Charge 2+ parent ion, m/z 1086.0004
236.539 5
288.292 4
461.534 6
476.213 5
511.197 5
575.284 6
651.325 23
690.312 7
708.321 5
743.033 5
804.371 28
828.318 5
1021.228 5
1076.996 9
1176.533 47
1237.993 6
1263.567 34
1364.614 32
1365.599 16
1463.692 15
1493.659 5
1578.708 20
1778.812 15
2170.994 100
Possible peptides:
1. AGTYTVDVTSPSPEN(+0.98)C(+57.02)TSRK [fairly high, 90%]
Theoretical neutral mass: 2169.9848 Da | Matched intensity: 78% | Cleavages seen: 7 of 19 | Species: Flavobacterium johnsoniae | Precursor neutral mass: 2169.986 Da | Residues the ladder does not order: A1-Y4, T5-V6, P11-N15, C16-K20
Interpreted peaks: 476.21 (b5-H2O+), 575.28 (b6-H2O+), 651.33 (y5+), 690.31 (b7-H2O+), 708.32 (b7+), 1077.00 (precursor-H2O++), 1176.53 (y10+), 1263.57 (y11+), 1364.61 (y12+), 1463.69 (y13+), 1578.71 (y14+), 1778.81 (y16+), 2170.99 (precursor+)

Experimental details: Sample: Flavobacterium johnsoniae. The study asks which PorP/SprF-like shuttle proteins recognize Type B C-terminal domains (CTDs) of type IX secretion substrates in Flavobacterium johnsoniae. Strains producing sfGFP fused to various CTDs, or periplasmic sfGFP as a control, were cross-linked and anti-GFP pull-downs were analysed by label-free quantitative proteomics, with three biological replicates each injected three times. Sample conditions: strain: CJ1827 (streptomycin-resistant derivative of ATCC 17061); material: cell lysate; medium: Casitone Yeast Extract (CYE); extract: anti-GFP co-immunoprecipitation after DSSO cross-linking. The proteins had been digested by trypsin. Mass spectrometer: Q Exactive Plus. These are deconvoluted peaks, so an ion of higher charge, the precursor included, can appear at its 1+ m/z.